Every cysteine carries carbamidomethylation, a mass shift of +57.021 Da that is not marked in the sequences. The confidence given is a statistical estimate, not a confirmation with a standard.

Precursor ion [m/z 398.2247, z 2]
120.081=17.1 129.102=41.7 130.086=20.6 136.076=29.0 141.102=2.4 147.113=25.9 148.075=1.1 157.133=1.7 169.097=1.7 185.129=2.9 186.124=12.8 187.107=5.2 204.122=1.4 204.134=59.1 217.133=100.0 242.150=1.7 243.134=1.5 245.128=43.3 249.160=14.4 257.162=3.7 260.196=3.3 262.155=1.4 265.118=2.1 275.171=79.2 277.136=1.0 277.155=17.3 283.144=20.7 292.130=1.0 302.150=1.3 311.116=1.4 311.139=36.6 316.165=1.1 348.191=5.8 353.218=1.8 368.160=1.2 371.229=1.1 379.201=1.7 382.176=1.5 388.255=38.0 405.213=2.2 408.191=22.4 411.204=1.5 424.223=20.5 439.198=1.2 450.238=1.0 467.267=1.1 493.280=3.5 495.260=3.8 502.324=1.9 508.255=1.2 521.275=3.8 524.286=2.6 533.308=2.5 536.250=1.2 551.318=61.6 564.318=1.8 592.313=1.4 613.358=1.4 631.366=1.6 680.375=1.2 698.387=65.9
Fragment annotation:
ion	m/z
imm(F)	120.081
y1-H2O	129.102
y1-NH3	130.086
imm(Y)	136.076
y1	147.113
int. LA-CO	157.133
int. LA	185.129
y2-H2O	186.124
y2-NH3	187.107
y2	204.134
a2	217.133
int. LAG	242.150
b2	245.128
int. YL-CO	249.160
y3-H2O	257.162
y3	275.171
int. YL	277.155
int. FY-CO	283.144
int. FY	311.139
int. YLA	348.191
y4-NH3	371.229
y4	388.255
int. YLAG	405.213
b3	408.191
int. FYL	424.223
a4	493.280
int. FYLA	495.260
b4	521.275
y5	551.318
a5	564.318
b5	592.313
y6	698.387
First choice: PFYLAGK
Estimated confidence: 99%
Mods: none; Elemental formula: C40H58N8O9; Theoretical neutral mass: 794.4327 Da; Mass error: +2.7 ppm; Explained intensity: 94%; Bonds covered: 6 of 6; Precursor neutral mass: 794.435 Da; Stretches of unproven order: none

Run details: Sample details: organism: Brassica napus; material: rapeseed protein isolate; extract: alkaline extraction, acid precipitation, soluble at pH 7.2, ultrafiltration 3 kDa. Protein cleavage by trypsin. These are HCD spectra acquired on Orbitrap Exploris 480.